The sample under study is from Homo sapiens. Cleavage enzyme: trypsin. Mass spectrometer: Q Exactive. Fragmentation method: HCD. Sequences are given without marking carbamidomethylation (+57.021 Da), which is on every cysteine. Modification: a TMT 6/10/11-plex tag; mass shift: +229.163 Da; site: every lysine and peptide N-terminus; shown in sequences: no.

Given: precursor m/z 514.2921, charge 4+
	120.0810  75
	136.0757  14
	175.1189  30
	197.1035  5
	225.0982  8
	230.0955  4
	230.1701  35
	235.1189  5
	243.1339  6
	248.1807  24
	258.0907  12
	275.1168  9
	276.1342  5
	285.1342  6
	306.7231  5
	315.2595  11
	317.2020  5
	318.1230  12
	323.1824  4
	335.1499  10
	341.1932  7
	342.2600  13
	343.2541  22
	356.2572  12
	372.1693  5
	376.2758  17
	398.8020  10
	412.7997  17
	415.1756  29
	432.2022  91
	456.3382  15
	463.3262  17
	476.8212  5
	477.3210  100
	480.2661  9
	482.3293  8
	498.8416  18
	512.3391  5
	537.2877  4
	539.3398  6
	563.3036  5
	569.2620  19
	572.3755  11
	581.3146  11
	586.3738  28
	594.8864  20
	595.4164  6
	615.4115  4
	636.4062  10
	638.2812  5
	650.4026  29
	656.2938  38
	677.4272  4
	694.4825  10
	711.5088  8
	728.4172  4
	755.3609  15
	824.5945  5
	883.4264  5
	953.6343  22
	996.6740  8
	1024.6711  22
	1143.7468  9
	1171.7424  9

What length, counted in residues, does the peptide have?
Peptide length = 15 residues.

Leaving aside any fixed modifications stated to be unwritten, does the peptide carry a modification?
Negative.

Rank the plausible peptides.
RLLVLEAFQVSHPCR, probability 0.98

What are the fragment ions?
120.0810 (Imm-F) | 175.1189 (y1) | 197.1035 (int(SH-CO)) | 225.0982 (int(SH)) | 230.0955 (int(PC-CO)) | 230.1701 (intact tag) | 235.1189 (int(HP)) | 243.1339 (int(LE)) | 258.0907 (int(PC)) | 276.1342 (int(FQ)) | 285.1342 (y4++) | 306.7231 (b3++) | 318.1230 (y2-NH3) | 335.1499 (y2) | 356.2572 (b4++) | 412.7997 (b5++) | 415.1756 (y3-NH3) | 432.2022 (y3) | 477.3210 (b6++) | 482.3293 (b2-NH3) | 569.2620 (y4) | 586.3738 (b8++) | 595.4164 (b3-NH3) | 638.2812 (y5-H2O) | 650.4026 (b9++) | 656.2938 (y5) | 694.4825 (b4-NH3) | 711.5088 (b4) | 755.3609 (y6) | 824.5945 (b5) | 883.4264 (y7) | 953.6343 (b6) | 996.6740 (a7) | 1024.6711 (b7) | 1143.7468 (a8) | 1171.7424 (b8)